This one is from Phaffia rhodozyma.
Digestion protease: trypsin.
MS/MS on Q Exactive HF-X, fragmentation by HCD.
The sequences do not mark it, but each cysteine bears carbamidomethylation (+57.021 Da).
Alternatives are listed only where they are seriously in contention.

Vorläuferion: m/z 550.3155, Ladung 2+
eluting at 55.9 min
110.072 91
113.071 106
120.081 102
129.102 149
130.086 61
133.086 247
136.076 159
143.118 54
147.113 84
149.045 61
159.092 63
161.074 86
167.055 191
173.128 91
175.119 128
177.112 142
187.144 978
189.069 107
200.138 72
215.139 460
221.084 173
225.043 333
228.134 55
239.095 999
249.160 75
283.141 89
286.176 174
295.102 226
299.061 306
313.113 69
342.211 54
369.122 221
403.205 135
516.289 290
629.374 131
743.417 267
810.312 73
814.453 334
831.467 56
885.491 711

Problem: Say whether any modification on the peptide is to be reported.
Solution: No modification to report.

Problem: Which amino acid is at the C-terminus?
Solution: Arginine, i.e. R.

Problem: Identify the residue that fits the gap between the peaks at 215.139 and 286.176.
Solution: Observed difference: 71.037. Matching residue: alanine (A). Residue mass: 71.037.

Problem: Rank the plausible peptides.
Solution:
1. TLAANLINNR, 0.99

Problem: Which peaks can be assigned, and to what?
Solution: 175.119: y1 | 187.144: a2 | 200.138: internal-NL-CO | 215.139: b2 | 228.134: internal-NL | 286.176: b3 | 403.205: y3 | 516.289: y4 | 629.374: y5 | 743.417: y6 | 814.453: y7 | 885.491: y8

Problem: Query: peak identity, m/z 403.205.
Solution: Peak m/z 403.205 -> y3: the last 3 residues (NNR), charge 1+.

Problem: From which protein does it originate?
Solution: Elongation factor 3 (A0A0F7SH72), residues 366 to 375.